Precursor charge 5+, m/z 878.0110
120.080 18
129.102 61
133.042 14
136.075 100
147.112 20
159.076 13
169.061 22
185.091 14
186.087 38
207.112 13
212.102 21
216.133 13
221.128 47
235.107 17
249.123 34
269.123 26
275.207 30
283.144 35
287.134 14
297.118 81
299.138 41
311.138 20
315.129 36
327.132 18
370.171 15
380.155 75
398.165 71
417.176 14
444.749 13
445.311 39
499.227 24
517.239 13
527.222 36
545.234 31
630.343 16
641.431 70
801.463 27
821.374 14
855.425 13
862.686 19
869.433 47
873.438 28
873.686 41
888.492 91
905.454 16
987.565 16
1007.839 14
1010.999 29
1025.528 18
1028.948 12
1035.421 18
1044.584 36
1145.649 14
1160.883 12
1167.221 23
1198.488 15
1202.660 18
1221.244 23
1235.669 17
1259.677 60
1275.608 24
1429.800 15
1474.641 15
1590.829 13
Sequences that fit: {"EGQTFYYAEDYHQQYLSKNPNGYC[+57.0215]GLGGTGVSC[+57.0215]PVGIKK": "90%"}
Modifications: carbamidomethylation on C24 and carbamidomethylation on C33; Calculated monoisotopic mass: 4385.0158 Da; Share of listed intensity explained: 68%; Protein: Mitochondrial peptide methionine sulfoxide reductase (MSRA, Q9UJ68); Location: 197-235; Protein's organism: Homo sapiens; Precursor neutral mass: 4385.019 Da
Fragment assignments: {"147.11": "y1", "275.21": "y2", "445.31": "y4", "641.43": "y6", "801.46": "y7", "888.49": "y8", "444.75": "y8^2", "987.57": "y9", "1044.58": "y10", "1202.66": "y12", "1259.68": "y13", "630.34": "y13^2", "905.45": "y18^2", "1011.00": "y20^2", "315.13": "b3", "129.10": "y1-H2O", "169.06": "b2-H2O", "297.12": "b3-H2O", "398.17": "b4-H2O", "545.23": "b5-H2O", "159.08": "a2", "287.13": "a3", "186.09": "int(GQ)", "207.11": "int(YA-CO)", "212.10": "int(NP)", "216.13": "int(SK)", "221.13": "int(TF-CO)", "235.11": "int(YA)", "249.12": "int(TF)", "269.12": "int(PNG)", "283.14": "int(FY-CO)", "299.14": "int(YY-CO)", "311.14": "int(FY)", "327.13": "int(YY)", "120.08": "immonium F", "133.04": "immonium C(cam)", "136.08": "immonium Y"}

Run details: Sample: Homo sapiens. Experimental condition: clinical group: histologically normal; time: fetal; material: heart; extract: basic reversed-phase peptide fractionation; method: basic reversed-phase fractionation, LTQ Orbitrap Elite; fraction: 05. Digestion: trypsin. The fragmentation method was HCD.